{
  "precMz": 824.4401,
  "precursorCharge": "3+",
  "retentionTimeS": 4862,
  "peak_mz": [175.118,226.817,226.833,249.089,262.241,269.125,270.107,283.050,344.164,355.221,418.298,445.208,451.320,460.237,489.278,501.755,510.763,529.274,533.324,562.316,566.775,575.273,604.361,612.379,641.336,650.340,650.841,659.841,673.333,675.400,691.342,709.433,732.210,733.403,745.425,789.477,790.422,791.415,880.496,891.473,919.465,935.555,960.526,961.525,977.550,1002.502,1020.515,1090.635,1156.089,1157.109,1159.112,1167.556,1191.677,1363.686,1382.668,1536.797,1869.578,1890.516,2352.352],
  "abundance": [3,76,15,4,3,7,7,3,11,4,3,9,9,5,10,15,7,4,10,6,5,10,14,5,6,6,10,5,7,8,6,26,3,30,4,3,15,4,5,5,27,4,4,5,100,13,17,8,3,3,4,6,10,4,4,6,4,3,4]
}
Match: [+304.2071]-LDAEGETM[+15.9949]LTIPGNPPNLLR
Confidence: almost certain
Modifications: a TMTpro tag on the N-terminus and oxidation on M8 | Elemental formula: C101[13C]7H180N26[15N]2O35S | Theoretical neutral mass: 2470.3062 Da | Error: -3.1 ppm | Explained intensity: 53% | Measured neutral mass: 2470.298 Da | Stretches of unproven order: G13-N14, P16-L19
Marked peaks: 175.118 y1, 249.089 internal-TM[+15.9949], 269.125 internal-PGN, 355.221 y6++, 418.298 b1, 489.278 y9++, 533.324 b2, 604.361 b3, 612.379 y5, 709.433 y6, 733.403 b4, 790.422 b5, 880.496 y8, 891.473 a6, 919.465 b6, 960.526 y9-NH3, 977.550 y9, 1002.502 b7-H2O, 1020.515 b7, 1090.635 y10, 1167.556 b8, 1191.677 y11

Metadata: Enzyme used for proteolysis: trypsin. Measured on Orbitrap Fusion Lumos.